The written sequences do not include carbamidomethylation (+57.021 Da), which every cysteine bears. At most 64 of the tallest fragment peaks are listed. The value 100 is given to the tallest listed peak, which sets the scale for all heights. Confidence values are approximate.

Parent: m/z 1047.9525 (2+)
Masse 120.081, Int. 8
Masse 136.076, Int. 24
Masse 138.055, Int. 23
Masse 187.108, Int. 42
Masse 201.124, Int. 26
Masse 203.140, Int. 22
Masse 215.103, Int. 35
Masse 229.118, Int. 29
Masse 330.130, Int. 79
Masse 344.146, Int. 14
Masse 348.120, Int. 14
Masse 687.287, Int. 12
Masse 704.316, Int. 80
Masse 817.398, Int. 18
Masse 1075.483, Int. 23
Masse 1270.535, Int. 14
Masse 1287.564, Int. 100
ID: DVDIDSYPDEELPCSARN, probability 90%
Mods: only the fixed ones
Chemical formula: C86H131N23O36S
Precursor error: +2.7 ppm
Explained intensity: 88%
Species: Equus caballus
Assigned peaks:
ion	m/z
imm Y	136.076
a2	187.108
internal DI-28	201.124
b2	215.103
internal DI	229.118
b3	330.130
internal DID	344.146
y6-17	687.287
y6	704.316
y7	817.398
y9	1075.483
y11-17	1270.535
y11	1287.564

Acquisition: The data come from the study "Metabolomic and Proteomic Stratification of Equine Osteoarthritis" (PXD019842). The biological material was derived from Equus caballus. Enzymatic digestion was performed using trypsin. The measurements were made on Q Exactive.